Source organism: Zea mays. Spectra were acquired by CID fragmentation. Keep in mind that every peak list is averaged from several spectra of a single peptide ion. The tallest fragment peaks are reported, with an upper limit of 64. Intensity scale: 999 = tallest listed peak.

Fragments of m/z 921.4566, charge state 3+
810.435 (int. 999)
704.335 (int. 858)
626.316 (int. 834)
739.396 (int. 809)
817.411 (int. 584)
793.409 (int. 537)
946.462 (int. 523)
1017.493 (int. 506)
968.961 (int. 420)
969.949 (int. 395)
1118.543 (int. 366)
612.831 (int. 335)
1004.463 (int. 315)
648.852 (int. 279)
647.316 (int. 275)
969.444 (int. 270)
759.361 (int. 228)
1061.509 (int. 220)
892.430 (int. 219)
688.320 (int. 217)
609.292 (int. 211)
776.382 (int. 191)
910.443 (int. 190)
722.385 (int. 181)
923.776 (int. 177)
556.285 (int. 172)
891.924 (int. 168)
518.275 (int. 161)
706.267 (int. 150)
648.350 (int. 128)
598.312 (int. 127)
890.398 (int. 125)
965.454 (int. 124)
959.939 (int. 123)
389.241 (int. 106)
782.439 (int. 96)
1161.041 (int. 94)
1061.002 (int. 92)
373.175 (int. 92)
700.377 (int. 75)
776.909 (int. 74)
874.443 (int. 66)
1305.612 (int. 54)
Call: NINANVIAPGFIASDM(ox)TAELGEELEK
Estimated confidence: probable
Theoretical neutral mass: 2761.3480 Da | Share of listed intensity explained: 56% | Backbone bonds with an ion: 10 of 25
Labelled peaks: b8 at 810.435 | y6 at 704.335 | b6 at 626.316 | b7 at 739.396 | y7 at 817.411 | b8-NH3 at 793.409 | y8 at 946.462 | y9 at 1017.493 | y10 at 1118.543 | y5 at 647.316 | b6-NH3 at 609.292 | y4 at 518.275 | a8 at 782.439